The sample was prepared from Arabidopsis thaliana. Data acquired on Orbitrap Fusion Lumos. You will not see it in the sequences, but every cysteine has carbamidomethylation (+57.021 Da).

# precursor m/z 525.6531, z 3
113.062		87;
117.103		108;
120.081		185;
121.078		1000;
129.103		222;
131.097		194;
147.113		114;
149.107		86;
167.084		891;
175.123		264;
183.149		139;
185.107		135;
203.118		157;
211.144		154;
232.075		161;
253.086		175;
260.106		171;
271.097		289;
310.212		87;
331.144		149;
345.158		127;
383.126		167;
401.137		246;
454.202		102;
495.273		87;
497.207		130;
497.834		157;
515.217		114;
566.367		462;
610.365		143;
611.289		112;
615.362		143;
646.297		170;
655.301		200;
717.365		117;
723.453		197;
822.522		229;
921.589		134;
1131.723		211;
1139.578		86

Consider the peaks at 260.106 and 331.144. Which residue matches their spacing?
Measured gap 71.038 versus residue mass 71.037: a match to alanine (A).

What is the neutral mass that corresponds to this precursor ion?
Evaluating 3 × (m/z − 1.00728) gives 1573.937 Da.

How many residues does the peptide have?
Residues: 14.

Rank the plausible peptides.
VCALPLVVIHQVVK (99%)

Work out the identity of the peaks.
mz,ion
566.367,y(10)^2+
822.522,y(7)
129.103,y(1)-H2O
1131.723,y(10)
723.453,y(6)
260.106,b(2)
331.144,b(3)
610.365,y(5)
921.589,y(8)
345.158,internal CAL
147.113,y(1)
310.212,internal PLV

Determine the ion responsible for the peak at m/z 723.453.
Peak m/z 723.453 -> y(6): the last 6 residues (IHQVVK), charge 1+.